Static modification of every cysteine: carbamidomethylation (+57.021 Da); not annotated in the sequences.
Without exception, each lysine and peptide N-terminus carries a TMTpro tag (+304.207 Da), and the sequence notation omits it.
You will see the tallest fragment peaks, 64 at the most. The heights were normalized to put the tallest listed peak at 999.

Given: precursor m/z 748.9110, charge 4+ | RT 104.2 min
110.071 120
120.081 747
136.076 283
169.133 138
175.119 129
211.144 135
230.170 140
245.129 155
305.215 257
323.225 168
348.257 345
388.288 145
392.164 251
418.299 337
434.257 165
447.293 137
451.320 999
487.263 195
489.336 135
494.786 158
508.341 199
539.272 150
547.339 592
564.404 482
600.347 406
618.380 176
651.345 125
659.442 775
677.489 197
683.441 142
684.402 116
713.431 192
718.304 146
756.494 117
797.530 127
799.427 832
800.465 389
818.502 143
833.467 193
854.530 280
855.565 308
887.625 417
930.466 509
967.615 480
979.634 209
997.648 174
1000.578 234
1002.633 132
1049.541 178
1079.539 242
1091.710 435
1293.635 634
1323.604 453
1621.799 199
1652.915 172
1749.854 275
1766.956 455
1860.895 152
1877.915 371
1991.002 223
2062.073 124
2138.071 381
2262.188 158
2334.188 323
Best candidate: no reliable match
Observed mass: 2991.615 Da

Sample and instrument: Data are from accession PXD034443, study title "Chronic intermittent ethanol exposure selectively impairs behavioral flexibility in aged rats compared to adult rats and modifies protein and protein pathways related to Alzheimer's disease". Material from Rattus norvegicus was analysed. Experimental condition: material: hippocampus; time: aged (70 weeks old at start); tmt mix: ethanol gavage and water gavage rats; fraction: 23. The digest was prepared with trypsin. Acquisition was done on Q Exactive HF.